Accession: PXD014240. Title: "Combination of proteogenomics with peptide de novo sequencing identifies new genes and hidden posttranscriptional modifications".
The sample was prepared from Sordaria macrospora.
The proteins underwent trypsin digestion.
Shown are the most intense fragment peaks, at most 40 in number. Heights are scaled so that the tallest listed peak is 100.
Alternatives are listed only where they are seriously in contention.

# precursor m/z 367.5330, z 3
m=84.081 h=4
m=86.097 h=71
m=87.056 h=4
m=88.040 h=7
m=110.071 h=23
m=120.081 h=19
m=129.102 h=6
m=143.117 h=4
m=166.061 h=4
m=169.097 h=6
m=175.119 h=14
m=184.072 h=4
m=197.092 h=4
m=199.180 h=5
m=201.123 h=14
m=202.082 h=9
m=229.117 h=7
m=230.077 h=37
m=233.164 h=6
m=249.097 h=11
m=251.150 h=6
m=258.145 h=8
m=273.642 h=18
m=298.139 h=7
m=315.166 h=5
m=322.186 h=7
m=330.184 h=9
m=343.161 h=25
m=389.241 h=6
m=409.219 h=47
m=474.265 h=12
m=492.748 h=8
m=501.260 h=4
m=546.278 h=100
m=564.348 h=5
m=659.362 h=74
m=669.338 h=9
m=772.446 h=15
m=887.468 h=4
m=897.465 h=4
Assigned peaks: 175.119 -> y1 +R, 322.186 -> y2 +F, 409.219 -> y3 +S, 546.278 -> y4 +H, 273.642 -> y4²⁺, 659.362 -> y5 +I, 330.184 -> y5²⁺, 772.446 -> y6 +I, 887.468 -> y7 +N(+0.98), 501.260 -> y8²⁺ +N, 492.748 -> y8-NH3²⁺, 197.092 -> b2-NH3, 201.123 -> internal N(+0.98)I-CO, 202.082 -> internal NN(+0.98)-CO, 229.117 -> internal N(+0.98)I, 230.077 -> internal NN(+0.98), 251.150 -> internal IH, 343.161 -> internal NN(+0.98)I, 86.097 -> imm. L/I, 87.056 -> imm. N, 110.071 -> imm. H, 120.081 -> imm. F
Sequence: VNN(+0.98)IIHSFR (moderate, 70%); else VN(+0.98)NIIHSFR (very weak, 30%)